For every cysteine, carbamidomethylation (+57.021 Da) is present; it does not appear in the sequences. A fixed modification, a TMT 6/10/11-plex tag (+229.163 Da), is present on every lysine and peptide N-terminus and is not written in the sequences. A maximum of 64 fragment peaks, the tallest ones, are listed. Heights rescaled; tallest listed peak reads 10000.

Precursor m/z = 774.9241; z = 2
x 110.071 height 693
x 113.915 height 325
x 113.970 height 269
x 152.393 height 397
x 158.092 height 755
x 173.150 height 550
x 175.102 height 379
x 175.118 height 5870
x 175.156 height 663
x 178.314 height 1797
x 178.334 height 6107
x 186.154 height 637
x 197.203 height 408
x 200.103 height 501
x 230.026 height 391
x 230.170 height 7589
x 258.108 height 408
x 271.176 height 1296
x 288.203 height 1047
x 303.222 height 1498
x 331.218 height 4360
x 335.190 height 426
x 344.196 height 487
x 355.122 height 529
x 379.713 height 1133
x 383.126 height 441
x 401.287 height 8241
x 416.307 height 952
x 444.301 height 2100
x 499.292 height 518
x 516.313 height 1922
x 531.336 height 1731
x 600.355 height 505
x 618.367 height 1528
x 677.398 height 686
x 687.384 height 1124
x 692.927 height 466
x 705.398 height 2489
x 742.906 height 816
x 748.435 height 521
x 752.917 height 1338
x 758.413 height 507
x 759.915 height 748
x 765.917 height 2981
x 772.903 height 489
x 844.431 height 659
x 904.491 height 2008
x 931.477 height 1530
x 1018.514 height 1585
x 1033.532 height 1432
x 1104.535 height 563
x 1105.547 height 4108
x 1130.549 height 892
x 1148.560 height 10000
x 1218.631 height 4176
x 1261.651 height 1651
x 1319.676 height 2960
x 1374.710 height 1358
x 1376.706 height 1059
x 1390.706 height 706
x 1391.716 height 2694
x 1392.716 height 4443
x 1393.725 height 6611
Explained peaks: 1148.560 is b9 | 401.287 is y3 | 230.170 is whole tag | 175.118 is y1 | 331.218 is b1 | 1218.631 is y11 | 1105.547 is y10 | 765.917 is precursor-H2O++ | 705.398 is b5 | 444.301 is b2 | 904.491 is b7 | 516.313 is y4 | 531.336 is b3 | 1261.651 is b10 | 1018.514 is y9 | 931.477 is y8 | 618.367 is b4 | 303.222 is a1 | 1033.532 is b8 | 271.176 is y2-NH3 | 687.384 is b5-H2O | 288.203 is y2 | 416.307 is a2 | 1130.549 is b9-H2O | 158.092 is y1-NH3 | 677.398 is a5 | 499.292 is y4-NH3 | 600.355 is b4-H2O | 200.103 is internal-AQ | 258.108 is internal-QE
Interpretation: TLSSSAQEDIIR
Chance of being right: 99%
Also possible: none
Modifications: only the fixed ones
Calculated monoisotopic mass: 1547.8358 Da
Cleavages seen: 10 of 11
Protein match: SH2 domain-containing protein 4A (SH2D4A, Q9H788)
Measured neutral mass: 1547.834 Da

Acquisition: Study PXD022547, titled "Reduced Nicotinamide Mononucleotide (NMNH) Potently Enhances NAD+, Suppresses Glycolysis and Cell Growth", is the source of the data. The sample originates from Homo sapiens. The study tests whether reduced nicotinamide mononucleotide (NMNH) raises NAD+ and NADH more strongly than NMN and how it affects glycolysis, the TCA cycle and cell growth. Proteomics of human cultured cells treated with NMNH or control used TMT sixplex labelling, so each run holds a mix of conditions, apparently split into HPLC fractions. Sample details: material: cultured cells. The protease used was trypsin. The mass spectrometer used was Orbitrap Fusion Lumos, with HCD as the fragmentation method.